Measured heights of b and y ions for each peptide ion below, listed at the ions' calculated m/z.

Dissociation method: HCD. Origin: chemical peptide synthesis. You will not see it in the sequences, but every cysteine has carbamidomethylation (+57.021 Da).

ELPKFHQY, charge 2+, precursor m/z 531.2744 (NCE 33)
182.0812 : 14 = y1,
243.1339 : 13 = b2,
310.1397 : 12 = y2,
361.6847 : 3 = y5 2+,
376.7081 : 5 = b6 2+,
410.2110 : 100 = y6 2+,
440.7374 : 8 = b7 2+,
447.1987 : 20 = y3,
466.7531 : 5 = y7 2+,
594.2671 : 20 = y4,
615.3501 : 1 = b5,
722.3621 : 19 = y5,
752.4090 : 10 = b6,
819.4148 : 81 = y6,
880.4676 : 2 = b7

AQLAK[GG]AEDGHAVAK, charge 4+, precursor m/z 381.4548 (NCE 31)
147.1128 : 37 = y1,
200.1030 : 100 = b2,
218.1499 : 44 = y2,
263.1608 : 15 = y5 2+,
291.6715 : 40 = y6 2+,
313.1870 : 19 = b3,
313.6847 : 1 = b5 2+,
317.2183 : 20 = y3,
349.1850 : 28 = y7 2+,
380.5316 : 4 = y10 3+,
384.2242 : 4 = b4,
388.2554 : 42 = y4,
413.7063 : 18 = y8 2+,
441.9054 : 8 = y12 3+,
449.2249 : 70 = y9 2+,
525.3143 : 10 = y5,
570.2938 : 18 = y10 2+,
582.3358 : 23 = y6,
605.8124 : 12 = y11 2+,
697.3628 : 39 = y7,
826.4053 : 24 = y8,
897.4424 : 38 = y9

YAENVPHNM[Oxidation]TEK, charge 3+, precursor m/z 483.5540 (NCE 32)
147.1128 : 12 = y1,
235.1077 : 27 = b2,
276.1554 : 3 = y2,
364.1503 : 2 = b3,
377.2031 : 4 = y3,
388.1738 : 11 = y6 2+,
436.7002 : 66 = y7 2+,
478.1932 : 2 = b4,
486.2344 : 7 = y8 2+,
524.2385 : 4 = y4,
543.2559 : 6 = y9 2+,
577.2617 : 2 = b5,
607.7772 : 13 = y10 2+,
638.2814 : 16 = y5,
643.2957 : 29 = y11 2+,
775.3403 : 11 = y6,
872.3931 : 100 = y7,
971.4615 : 4 = y8,
1085.5044 : 3 = y9

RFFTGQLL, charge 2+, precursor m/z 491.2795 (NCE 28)
132.1019 : 28 = y1,
245.1860 : 16 = y2,
305.1608 : 1 = b5 2+,
369.1901 : 3 = b6 2+,
451.2452 : 5 = b3,
552.2929 : 11 = b4,
609.3143 : 14 = b5,
737.3729 : 100 = b6,
850.4570 : 32 = b7

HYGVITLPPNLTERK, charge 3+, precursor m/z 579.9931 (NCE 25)
301.1295 : 6 = b2,
336.1792 : 2 = b6 2+,
392.7213 : 2 = b7 2+,
429.2456 : 2 = y7 2+,
441.2476 : 2 = b8 2+,
457.2194 : 4 = b4,
477.7720 : 100 = y8 2+,
533.3042 : 3 = y4,
534.3140 : 4 = y9 2+,
570.3035 : 5 = b5,
584.8379 : 2 = y10 2+,
641.3799 : 3 = y11 2+,
646.3882 : 2 = y5,
671.3511 : 15 = b6,
719.4248 : 8 = y13 2+,
760.4312 : 3 = y6,
784.4352 : 33 = b7,
800.9565 : 6 = y14 2+,
857.4839 : 23 = y7,
954.5367 : 25 = y8

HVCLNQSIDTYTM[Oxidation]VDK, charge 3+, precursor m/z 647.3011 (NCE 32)
147.1128 : 23 = y1,
237.1346 : 29 = b2,
262.1397 : 18 = y2,
312.6497 : 38 = b5 2+,
361.2082 : 18 = y3,
376.6790 : 49 = b6 2+,
397.1653 : 51 = b3,
420.1951 : 24 = b7 2+,
508.2436 : 20 = y4,
510.2493 : 55 = b4,
584.7744 : 3 = b10 2+,
609.2913 : 46 = y5,
624.2922 : 73 = b5,
752.3508 : 49 = b6,
772.3546 : 38 = y6,
839.3829 : 46 = b7,
873.4022 : 37 = y7,
952.4669 : 7 = b8,
988.4292 : 100 = y8,
1067.4939 : 10 = b9,
1101.5133 : 16 = y9,
1188.5453 : 11 = y10

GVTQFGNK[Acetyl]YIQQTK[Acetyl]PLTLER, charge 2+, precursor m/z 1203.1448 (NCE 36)
157.0972 : 9 = b2,
175.1190 : 27 = y1,
258.1448 : 5 = b3,
304.1616 : 11 = y2,
386.2034 : 1 = b4,
417.2456 : 14 = y3,
518.2933 : 20 = y4,
533.2719 : 4 = b5,
631.3774 : 5 = y5,
728.4301 : 100 = y6,
874.4418 : 4 = b8,
898.5356 : 19 = y7,
999.5833 : 26 = y8,
1127.6418 : 23 = y9,
1255.7004 : 44 = y10,
1368.7845 : 33 = y11,
1531.8479 : 32 = y12,
1701.9534 : 7 = y13,
1815.9963 : 2 = y14,
1873.0178 : 5 = y15

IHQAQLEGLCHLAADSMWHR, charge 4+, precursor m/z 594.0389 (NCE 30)
175.1190 : 27 = y1,
249.6322 : 12 = y3 2+,
251.1503 : 79 = b2,
289.6559 : 15 = b5 2+,
312.1779 : 29 = y2,
315.1525 : 4 = y4 2+,
358.6685 : 27 = y5 2+,
379.2088 : 28 = b3,
408.5294 : 4 = y10 3+,
450.2459 : 18 = b4,
461.8730 : 5 = y11 3+,
487.2191 : 4 = y8 2+,
498.2572 : 81 = y3,
518.5748 : 5 = y13 3+,
543.7611 : 6 = y9 2+,
553.2753 : 3 = b15 3+,
578.3045 : 56 = b5,
582.2860 : 4 = b16 3+,
612.2905 : 24 = y10 2+,
629.2977 : 19 = y4,
644.3168 : 6 = b11 2+,
691.3886 : 20 = b6,
692.3059 : 28 = y11 2+,
700.8588 : 6 = b12 2+,
708.3351 : 13 = y18 3+,
716.3297 : 24 = y5,
736.3774 : 6 = b13 2+,
748.8479 : 5 = y12 2+,
777.3586 : 100 = y13 2+,
829.4094 : 21 = b15 2+,
831.3566 : 14 = y6,
841.8799 : 50 = y14 2+,
872.9254 : 13 = b16 2+,
877.4526 : 6 = b8,
898.4220 : 44 = y15 2+,
902.3937 : 26 = y7,
973.4308 : 38 = y8,
997.9698 : 6 = y17 2+,
1086.5149 : 20 = y9

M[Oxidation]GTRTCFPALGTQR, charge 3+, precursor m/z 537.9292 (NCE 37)
175.1190 : 29 = y1,
205.0641 : 5 = b2,
303.1775 : 5 = y2,
362.1493 : 13 = b6 2+,
371.7140 : 12 = y7 2+,
404.2252 : 7 = y3,
435.6835 : 4 = b7 2+,
461.2467 : 85 = y4,
484.2099 : 4 = b8 2+,
563.2606 : 4 = b5,
574.3307 : 88 = y5,
645.3679 : 70 = y6,
704.3617 : 2 = y12 2+,
723.2913 : 39 = b6,
732.8724 : 7 = y13 2+,
742.4206 : 100 = y7,
870.3597 : 36 = b7,
889.4890 : 3 = y8,
1038.4496 : 7 = b9

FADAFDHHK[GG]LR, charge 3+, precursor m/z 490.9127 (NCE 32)
175.1190 : 14 = y1,
219.1128 : 21 = b2,
288.2030 : 13 = y2,
334.1397 : 13 = b3,
334.2036 : 11 = y4 2+,
402.7330 : 54 = y5 2+,
405.1768 : 1 = b4,
460.2465 : 16 = y6 2+,
471.1987 : 3 = b8 2+,
530.3409 : 38 = y3,
533.7807 : 25 = y7 2+,
569.2993 : 56 = y8 2+,
626.8127 : 100 = y9 2+,
662.3312 : 83 = y10 2+,
667.3998 : 62 = y4,
804.4587 : 21 = y5,
919.4857 : 18 = y6,
1066.5541 : 4 = y7,
1137.5912 : 1 = y8

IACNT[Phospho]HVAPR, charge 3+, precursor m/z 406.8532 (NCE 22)
175.1190 : 3 = y1,
185.1284 : 11 = b2,
272.1717 : 7 = y2,
343.2088 : 8 = y3,
345.1591 : 1 = b3,
437.7002 : 3 = y7 2+,
442.2773 : 5 = y4,
517.7155 : 38 = y8 2+,
553.2341 : 100 = y9 2+,
579.3362 : 2 = y5

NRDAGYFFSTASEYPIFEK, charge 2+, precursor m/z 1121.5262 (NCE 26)
147.1128 : 10 = y1,
271.1513 : 6 = b2,
276.1554 : 14 = y2,
386.1783 : 12 = b3,
423.2238 : 49 = y3,
457.2154 : 3 = b4,
514.2368 : 3 = b5,
536.3079 : 4 = y4,
615.7805 : 2 = b11 2+,
633.3607 : 100 = y5,
659.2966 : 5 = b12 2+,
677.3002 : 12 = b6,
723.8179 : 7 = b13 2+,
796.4240 : 36 = y6,
805.3495 : 7 = b14 2+,
824.3686 : 12 = b7,
853.8759 : 13 = b15 2+,
910.4179 : 6 = b16 2+,
925.4666 : 5 = y7,
971.4370 : 19 = b8,
983.9521 : 4 = b17 2+,
1012.4986 : 11 = y8,
1048.4734 : 10 = b18 2+,
1058.4690 : 9 = b9,
1083.5356 : 9 = y9,
1159.5167 : 7 = b10,
1184.5834 : 4 = y10,
1230.5538 : 16 = b11,
1271.6154 : 12 = y11,
1317.5858 : 7 = b12,
1418.6838 : 8 = y12,
1446.6284 : 51 = b13,
1565.7522 : 5 = y13,
1609.6918 : 88 = b14,
1819.8286 : 24 = b16,
1856.8741 : 5 = y16,
1966.8970 : 12 = b17,
1971.9011 : 2 = y17

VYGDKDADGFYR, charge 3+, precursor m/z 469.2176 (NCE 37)
175.1190 : 27 = y1,
243.1290 : 4 = y3 2+,
263.1390 : 4 = b2,
338.1823 : 15 = y2,
485.2507 : 6 = y3,
486.2327 : 14 = y8 2+,
534.7353 : 1 = b10 2+,
542.2722 : 100 = y4,
543.7462 : 3 = y9 2+,
572.2569 : 8 = y10 2+,
653.7886 : 4 = y11 2+,
657.2991 : 25 = y5,
728.3362 : 49 = y6,
843.3632 : 64 = y7,
971.4581 : 7 = y8,
1086.4851 : 2 = y9,
1143.5065 : 3 = y10

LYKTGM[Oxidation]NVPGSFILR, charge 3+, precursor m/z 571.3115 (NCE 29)
175.1190 : 3 = y1,
277.1547 : 6 = b2,
395.2345 : 22 = y7 2+,
401.2871 : 1 = y3,
412.7022 : 6 = b7 2+,
462.2364 : 3 = b8 2+,
548.3555 : 2 = y4,
635.3875 : 3 = y5,
692.4090 : 9 = y6,
710.3542 : 3 = b6,
718.3900 : 3 = y13 2+,
789.4617 : 100 = y7,
799.9216 : 3 = y14 2+,
824.3971 : 13 = b7,
923.4655 : 3 = b8